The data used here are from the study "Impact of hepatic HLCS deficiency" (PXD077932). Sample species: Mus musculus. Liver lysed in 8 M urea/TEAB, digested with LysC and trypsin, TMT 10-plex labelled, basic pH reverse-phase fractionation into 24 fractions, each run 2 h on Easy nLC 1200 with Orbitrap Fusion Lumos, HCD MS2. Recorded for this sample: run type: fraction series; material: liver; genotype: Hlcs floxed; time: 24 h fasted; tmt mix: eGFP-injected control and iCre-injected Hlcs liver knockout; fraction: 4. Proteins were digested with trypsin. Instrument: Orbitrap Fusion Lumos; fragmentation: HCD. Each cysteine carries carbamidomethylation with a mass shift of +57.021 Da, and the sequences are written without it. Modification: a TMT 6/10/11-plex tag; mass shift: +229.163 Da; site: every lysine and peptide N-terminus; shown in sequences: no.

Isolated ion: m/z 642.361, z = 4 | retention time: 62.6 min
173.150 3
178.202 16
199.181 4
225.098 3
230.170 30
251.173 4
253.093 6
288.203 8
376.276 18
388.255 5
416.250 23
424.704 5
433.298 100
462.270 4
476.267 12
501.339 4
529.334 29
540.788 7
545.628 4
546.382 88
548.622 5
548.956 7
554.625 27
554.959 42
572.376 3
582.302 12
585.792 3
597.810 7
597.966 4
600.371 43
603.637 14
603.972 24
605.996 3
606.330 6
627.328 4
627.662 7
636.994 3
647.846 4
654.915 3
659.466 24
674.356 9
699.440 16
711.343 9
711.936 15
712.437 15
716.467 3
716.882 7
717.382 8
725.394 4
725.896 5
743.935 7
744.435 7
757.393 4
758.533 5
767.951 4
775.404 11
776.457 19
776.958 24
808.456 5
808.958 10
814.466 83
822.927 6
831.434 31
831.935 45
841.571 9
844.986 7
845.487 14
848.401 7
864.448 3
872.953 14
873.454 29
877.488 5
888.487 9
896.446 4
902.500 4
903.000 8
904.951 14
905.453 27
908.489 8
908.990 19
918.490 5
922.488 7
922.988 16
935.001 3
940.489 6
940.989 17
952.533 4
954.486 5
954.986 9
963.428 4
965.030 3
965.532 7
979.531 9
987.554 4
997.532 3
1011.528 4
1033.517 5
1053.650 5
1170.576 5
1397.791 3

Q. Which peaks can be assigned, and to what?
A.
376.28 y1
433.30 y2
546.38 y3
659.47 y4
758.53 y5
743.94 y11^2+
808.46 y12^2+
416.25 b1
529.33 b2
600.37 b3
699.44 b4
814.47 b5
476.27 b6^2+
540.79 b7^2+
597.81 b8^2+
725.39 b10^2+
831.43 b12^2+
554.63 b12^3+
904.95 b13^2+
603.64 b13^3+
954.49 b14^2+
674.36 b15^3+
841.57 y6-CH4SO
1053.65 y8-CH4SO
711.94 y11-CH4SO^2+
776.46 y12-CH4SO^2+
716.88 b10-NH3^2+
822.93 b12-NH3^2+
896.45 b13-NH3^2+
388.26 a1
501.34 a2
572.38 a3
225.10 int. DH-CO
253.09 int. DH
230.17 intact tag
554.96 b12^3+ iso1
603.97 b13^3+ iso1
712.44 y11-CH4SO^2+ iso1
717.38 b10-NH3^2+ iso1
725.90 b10^2+ iso1
744.44 y11^2+ iso1
776.96 y12-CH4SO^2+ iso1
831.94 b12^2+ iso1
905.45 b13^2+ iso1
954.99 b14^2+ iso1

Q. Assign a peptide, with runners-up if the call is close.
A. WLAVDHENVRPDM[+15.9949]VLLGK, probability 0.99

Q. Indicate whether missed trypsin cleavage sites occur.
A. No missed cleavages.

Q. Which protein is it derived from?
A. Ornithine aminotransferase, mitochondrial (Oat, P29758), residues 275 to 292.

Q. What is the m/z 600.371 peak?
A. The annotation at m/z 600.371 is b3, which stands for the first 3 residues (WLA), charge 1+.

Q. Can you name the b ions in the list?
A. b1, b2, b3, b4, b5, b6, b7, b8, b10, b12, b13, b14 and b15.